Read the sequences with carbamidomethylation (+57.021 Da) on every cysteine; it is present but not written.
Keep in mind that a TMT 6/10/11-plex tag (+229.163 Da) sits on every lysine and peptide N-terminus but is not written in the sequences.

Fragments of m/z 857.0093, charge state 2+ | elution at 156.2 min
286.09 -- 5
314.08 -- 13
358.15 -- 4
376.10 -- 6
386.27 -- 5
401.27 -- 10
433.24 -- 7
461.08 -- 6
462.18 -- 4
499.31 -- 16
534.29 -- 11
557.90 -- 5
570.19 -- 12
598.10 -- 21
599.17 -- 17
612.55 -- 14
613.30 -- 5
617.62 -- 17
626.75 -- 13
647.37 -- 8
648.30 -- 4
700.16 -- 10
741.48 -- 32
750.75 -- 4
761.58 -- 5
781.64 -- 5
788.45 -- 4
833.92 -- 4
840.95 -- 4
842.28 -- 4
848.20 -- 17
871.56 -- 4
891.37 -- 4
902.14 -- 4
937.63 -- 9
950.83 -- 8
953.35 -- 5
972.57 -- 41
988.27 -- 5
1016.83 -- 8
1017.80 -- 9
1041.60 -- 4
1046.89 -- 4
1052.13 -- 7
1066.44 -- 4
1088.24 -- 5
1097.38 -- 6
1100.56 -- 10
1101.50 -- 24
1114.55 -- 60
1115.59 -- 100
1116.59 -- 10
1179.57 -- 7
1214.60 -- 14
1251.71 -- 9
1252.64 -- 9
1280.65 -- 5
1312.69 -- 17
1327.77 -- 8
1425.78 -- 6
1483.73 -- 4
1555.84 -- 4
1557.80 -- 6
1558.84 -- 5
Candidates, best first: {"GVLIEPVYPDIIR": 0.99}
Mods: only the fixed ones
Precursor error: -2.0 ppm
Share of listed intensity explained: 32%
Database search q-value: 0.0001
From protein: Serine/threonine-protein phosphatase 2A 56 kDa regulatory subunit beta isoform (PPP2R5B, Q15173)
Organism: Homo sapiens
Neutral mass: 1712.004 Da
Interpreted peaks: y3+ = 401.27, y5+ = 613.30, y8+ = 972.57, y9+ = 1101.50, y10+ = 1214.60, y11+ = 1327.77, b2+ = 386.27, b3+ = 499.31, b4+ = 612.55, b5+ = 741.48, b7+ = 937.63, b8+ = 1100.56, b10+ = 1312.69, b11+ = 1425.78, a2+ = 358.15, parent-H2O++ = 848.20

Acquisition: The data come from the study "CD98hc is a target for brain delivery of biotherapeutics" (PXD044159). Species: Homo sapiens. Protease for the digest: trypsin. These are CID spectra acquired on Orbitrap Fusion. Low-resolution MS/MS; allow 0.5 m/z on fragment masses.